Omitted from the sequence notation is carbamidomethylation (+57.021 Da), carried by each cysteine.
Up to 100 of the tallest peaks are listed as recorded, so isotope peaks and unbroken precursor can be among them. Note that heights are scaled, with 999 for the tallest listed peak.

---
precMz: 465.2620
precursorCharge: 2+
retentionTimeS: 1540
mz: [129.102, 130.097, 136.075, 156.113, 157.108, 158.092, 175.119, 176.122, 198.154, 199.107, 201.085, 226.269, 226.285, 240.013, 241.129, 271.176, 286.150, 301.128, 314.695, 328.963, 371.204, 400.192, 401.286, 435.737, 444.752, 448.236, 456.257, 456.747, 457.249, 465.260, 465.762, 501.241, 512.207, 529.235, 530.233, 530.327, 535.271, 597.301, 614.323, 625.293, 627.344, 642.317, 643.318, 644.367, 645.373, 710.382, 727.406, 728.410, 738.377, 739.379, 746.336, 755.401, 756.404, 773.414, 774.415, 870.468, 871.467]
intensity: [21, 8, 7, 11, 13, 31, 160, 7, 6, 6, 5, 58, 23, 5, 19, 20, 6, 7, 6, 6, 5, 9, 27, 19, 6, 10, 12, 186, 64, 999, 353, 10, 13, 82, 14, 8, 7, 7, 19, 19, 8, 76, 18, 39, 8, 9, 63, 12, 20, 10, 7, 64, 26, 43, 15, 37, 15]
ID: RENELLR
ID confidence: 0.99
Lower-ranked matches: none found
Monoisotopic mass: 928.5090 Da; Mass error: +0.5 ppm; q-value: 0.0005; Protein: 1,4-alpha-glucan branching enzyme (CHLRE_10g444700v5, A0A2K3DAR1); Species: Chlamydomonas reinhardtii; Neutral mass: 928.509 Da
Peak identities: 175.119 -> y1, 401.286 -> y3, 530.327 -> y4, 644.367 -> y5, 773.414 -> y6, 286.150 -> b2, 400.192 -> b3, 529.235 -> b4, 642.317 -> b5, 755.401 -> b6, 157.108 -> y1-H2O, 158.092 -> y1-NH3, 271.176 -> y2-NH3, 627.344 -> y5-NH3, 512.207 -> b4-NH3, 625.293 -> b5-NH3, 738.377 -> b6-NH3, 501.241 -> a4, 614.323 -> a5, 727.406 -> a6, 456.257 -> prec-H2O++, 456.747 -> prec-NH3++, 465.260 -> prec++, 176.122 -> y1 13C, 457.249 -> prec-NH3++ 13C, 465.762 -> prec++ 13C, 643.318 -> b5 13C, 645.373 -> y5 13C, 728.410 -> a6 13C, 739.379 -> b6-NH3 13C, 756.404 -> b6 13C, 774.415 -> y6 13C

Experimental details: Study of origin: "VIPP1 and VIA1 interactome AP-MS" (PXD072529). The study's record names Synechocystis sp. PCC 6803 and Chlamydomonas reinhardtii. Protease: trypsin. Which fragmentation method? HCD.